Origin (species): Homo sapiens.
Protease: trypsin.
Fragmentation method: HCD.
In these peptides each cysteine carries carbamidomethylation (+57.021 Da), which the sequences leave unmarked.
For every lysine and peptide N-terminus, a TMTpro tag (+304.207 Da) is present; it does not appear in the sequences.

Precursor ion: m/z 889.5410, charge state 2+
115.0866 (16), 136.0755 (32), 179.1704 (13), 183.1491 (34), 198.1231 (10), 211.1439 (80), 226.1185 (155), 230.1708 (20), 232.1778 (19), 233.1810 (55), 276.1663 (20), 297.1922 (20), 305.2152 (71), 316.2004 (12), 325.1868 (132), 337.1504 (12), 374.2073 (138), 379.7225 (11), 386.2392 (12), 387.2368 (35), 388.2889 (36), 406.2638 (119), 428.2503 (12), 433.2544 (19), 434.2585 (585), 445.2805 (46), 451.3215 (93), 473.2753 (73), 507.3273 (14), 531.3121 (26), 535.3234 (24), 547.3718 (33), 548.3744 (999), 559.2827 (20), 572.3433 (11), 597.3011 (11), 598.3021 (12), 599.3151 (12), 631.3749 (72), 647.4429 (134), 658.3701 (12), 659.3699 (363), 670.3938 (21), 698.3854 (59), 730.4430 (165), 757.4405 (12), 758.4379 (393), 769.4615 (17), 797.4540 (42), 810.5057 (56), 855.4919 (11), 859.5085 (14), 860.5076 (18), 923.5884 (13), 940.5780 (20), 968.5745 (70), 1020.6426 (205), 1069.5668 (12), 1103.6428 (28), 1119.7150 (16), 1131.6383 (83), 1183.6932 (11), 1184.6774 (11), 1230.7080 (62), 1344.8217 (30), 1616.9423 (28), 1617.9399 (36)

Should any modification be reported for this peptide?
No, none to report.

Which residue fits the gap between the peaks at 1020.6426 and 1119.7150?
The spacing comes out at 99.0724. That corresponds to valine (V), residue mass 99.0684.

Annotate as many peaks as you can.
451.3215	y1
548.3744	y2
647.4429	y3
810.5057	y4
923.5884	y5
1020.6426	y6
1119.7150	y7
1344.8217	y9
434.2585	b1
531.3121	b2
659.3699	b3
758.4379	b4
855.4919	b5
968.5745	b6
1131.6383	b7
1230.7080	b8
406.2638	a1
631.3749	a3
730.4430	a4
940.5780	a6
1103.6428	a7
183.1491	PL-28 internal
198.1231	PQ-28 internal
211.1439	PL internal
226.1185	PQ internal
325.1868	PQV internal
374.2073	PLY internal
473.2753	VPLY internal
535.3234	PQVPL internal
698.3854	PQVPLY internal
136.0755	Y immonium
305.2152	whole tag

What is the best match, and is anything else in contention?
1. EPQVPLYVPK 0.99

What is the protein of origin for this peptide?
Epidermal growth factor receptor kinase substrate 8-like protein 2 (EPS8L2, Q9H6S3), residues 409 to 418.

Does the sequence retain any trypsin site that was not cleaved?
None.